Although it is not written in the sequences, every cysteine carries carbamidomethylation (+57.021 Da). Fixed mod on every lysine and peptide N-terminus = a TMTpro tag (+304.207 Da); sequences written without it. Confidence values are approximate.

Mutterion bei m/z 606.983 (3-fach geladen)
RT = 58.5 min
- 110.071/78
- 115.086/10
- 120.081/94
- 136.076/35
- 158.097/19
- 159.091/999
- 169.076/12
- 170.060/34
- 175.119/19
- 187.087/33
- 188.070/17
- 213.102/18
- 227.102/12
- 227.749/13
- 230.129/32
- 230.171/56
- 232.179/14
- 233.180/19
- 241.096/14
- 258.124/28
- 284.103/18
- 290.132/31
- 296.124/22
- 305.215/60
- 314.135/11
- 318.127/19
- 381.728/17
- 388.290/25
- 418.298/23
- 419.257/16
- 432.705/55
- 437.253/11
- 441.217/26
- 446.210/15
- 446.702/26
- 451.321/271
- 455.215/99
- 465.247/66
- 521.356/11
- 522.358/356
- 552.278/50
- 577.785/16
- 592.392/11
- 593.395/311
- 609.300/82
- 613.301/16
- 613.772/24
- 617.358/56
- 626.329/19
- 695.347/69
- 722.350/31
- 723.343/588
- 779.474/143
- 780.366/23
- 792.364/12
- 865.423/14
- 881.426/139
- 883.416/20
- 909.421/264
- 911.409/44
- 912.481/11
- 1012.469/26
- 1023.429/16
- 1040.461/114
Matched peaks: imm W (159.091); int WA-CO (230.129); int WA (258.124); int WM-CO (290.132); whole tag (305.215); int WM (318.127); y4-NH3++ (381.728); a1 (437.253); y1 (451.321); b1 (465.247); y2 (522.358); b2 (552.278); y3 (593.395); b3 (609.300); a4 (695.347); b4 (723.343); y4 (779.474); a5 (881.426); b5 (909.421); a6 (1012.469); b6-NH3 (1023.429); b6 (1040.461)
Best hit: CSGNWMWAAK (prob. 99%)
Elemental formula: C69[13C]14H125N17[15N]4O20S2 | Theoretical neutral mass: 1817.9202 Da | Share of listed intensity explained: 76% | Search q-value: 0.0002 | From protein: Phosphoribosylformylglycinamidine synthase (PFAS, O15067) | Location: 764-773 | Organism: Homo sapiens | Order taken from the database: none

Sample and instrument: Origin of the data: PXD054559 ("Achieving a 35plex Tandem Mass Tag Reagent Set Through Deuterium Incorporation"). Sample origin: Homo sapiens. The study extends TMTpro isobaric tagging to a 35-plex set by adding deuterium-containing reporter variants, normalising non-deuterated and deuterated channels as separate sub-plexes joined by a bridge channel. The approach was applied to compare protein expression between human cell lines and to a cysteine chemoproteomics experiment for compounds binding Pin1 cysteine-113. Conditions of this sample: material: cells. The digesting enzyme was trypsin. These are HCD spectra.